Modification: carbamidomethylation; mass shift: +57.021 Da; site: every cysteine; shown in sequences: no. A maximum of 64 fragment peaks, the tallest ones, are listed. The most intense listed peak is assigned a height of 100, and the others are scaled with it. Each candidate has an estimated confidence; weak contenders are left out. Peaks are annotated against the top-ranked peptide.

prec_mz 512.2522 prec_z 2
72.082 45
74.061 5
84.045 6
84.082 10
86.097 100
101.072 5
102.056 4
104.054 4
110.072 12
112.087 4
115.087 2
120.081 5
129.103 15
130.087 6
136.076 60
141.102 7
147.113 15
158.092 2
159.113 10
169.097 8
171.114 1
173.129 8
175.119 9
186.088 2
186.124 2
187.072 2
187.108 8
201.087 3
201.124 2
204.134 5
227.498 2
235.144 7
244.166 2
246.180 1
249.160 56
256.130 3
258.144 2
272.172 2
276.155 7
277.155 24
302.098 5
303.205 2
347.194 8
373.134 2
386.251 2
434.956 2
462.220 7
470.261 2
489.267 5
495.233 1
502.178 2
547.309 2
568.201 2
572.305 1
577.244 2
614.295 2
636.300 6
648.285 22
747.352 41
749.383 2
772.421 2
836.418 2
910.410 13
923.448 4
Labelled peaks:
  86.097 L/I immonium
  136.076 Y immonium
  249.160 a2
  72.082 V immonium
  747.352 y7
  277.155 b2
  648.285 y6
  129.103 y1-H2O
  147.113 y1
  910.410 y8
  84.082 K-NH3 immonium
  347.194 y3
  462.220 y4
  276.155 y2
  130.087 y1-NH3
  84.045 E-H2O immonium
  302.098 internal ADD
  102.056 E immonium
  201.087 internal AE
  577.244 y5
  373.134 internal ADDA
  258.144 y2-H2O
  187.072 internal AD
  171.114 internal VA
Top candidate: IYVADDAEK
Confidence: confident, 99%
Chemical formula: C45H70N10O17
Precursor mass error: -2.1 ppm
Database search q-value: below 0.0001
Protein: DNA topoisomerase 4 subunit B (parE, A1B339)
Protein's organism: Paracoccus denitrificans
Residues the ladder does not order: none
Likely co-fragmented peptide: VSSLM(+15.99)GEVGK [z=2] - b2 187.108, y2 204.134, y3 303.205, y5 489.267, y6 636.300, y7 749.383, y8 836.418, y9 923.448

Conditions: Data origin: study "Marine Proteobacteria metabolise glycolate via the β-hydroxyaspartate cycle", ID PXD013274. organism=Paracoccus denitrificans PD1222. Conditions of this sample: strain: PD1222; material: cells; time: mid-exponential phase; extract: SDS lysate, tryptic peptides (SP3). enzyme=trypsin. Acquisition was done on Q Exactive.